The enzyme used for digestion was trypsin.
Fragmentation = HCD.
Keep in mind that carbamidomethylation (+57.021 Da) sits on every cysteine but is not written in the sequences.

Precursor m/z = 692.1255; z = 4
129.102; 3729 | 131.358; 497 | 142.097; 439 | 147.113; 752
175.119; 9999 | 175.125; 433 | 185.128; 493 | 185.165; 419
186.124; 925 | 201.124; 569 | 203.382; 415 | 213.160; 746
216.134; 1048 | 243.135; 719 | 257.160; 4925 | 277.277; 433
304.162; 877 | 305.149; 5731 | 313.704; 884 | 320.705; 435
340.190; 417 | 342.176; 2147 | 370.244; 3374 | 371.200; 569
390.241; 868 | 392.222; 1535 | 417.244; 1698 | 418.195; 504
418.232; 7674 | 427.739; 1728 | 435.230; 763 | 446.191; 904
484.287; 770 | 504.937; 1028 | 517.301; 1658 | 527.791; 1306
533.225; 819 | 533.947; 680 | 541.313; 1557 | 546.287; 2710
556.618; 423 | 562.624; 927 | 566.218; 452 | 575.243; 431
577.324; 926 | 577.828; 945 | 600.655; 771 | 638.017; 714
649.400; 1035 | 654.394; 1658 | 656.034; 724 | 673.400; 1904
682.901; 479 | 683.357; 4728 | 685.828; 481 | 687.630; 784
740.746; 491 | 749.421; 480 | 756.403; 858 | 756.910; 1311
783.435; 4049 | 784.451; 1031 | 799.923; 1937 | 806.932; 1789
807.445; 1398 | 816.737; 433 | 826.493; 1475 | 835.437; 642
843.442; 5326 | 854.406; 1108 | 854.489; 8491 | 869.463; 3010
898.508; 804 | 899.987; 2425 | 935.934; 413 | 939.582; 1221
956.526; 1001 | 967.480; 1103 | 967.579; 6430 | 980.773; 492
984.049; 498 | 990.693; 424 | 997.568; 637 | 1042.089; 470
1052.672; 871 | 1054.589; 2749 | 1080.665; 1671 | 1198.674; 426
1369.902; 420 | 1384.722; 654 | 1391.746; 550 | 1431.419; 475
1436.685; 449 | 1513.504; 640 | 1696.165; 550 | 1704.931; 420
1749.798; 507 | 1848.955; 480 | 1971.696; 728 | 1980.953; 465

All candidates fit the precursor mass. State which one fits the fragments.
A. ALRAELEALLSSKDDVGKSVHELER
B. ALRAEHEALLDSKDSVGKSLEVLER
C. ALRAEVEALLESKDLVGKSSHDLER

A, sequence ALRAELEALLSSKDDVGKSVHELER.

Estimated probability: 99%
Matched peaks:
- y1, 175.119
- y2, 304.162
- y3, 417.244
- y4, 546.287
- y5, 683.357
- y5^2, 342.176
- y7, 869.463
- y7^2, 435.230
- y8, 997.568
- y9, 1054.589
- y9^2, 527.791
- y10^2, 577.324
- y13^2, 756.403
- y14^2, 799.923
- y15^2, 843.442
- y15^3, 562.624
- y16^2, 899.987
- y17^2, 956.526
- y17^3, 638.017
- b2, 185.128
- b5, 541.313
- b6, 654.394
- b7, 783.435
- b7^2, 392.222
- b8, 854.489
- b8^2, 427.739
- b9, 967.579
- b9^2, 484.287
- b10, 1080.665
- b14^2, 749.421
- b15^2, 806.932
- b20^2, 1042.089
- b21^3, 740.746
- b13-H2O^2, 682.901
- b19-NH3^2, 984.049
- parent-H2O^4, 687.630
- int(GK), 186.124
- int(LS), 201.124
- int(SK), 216.134
- int(EL), 243.135
- int(SSKD), 418.195
- int(SKDD), 446.191
- y10^2 M+1, 577.828
- y13^2 M+1, 756.910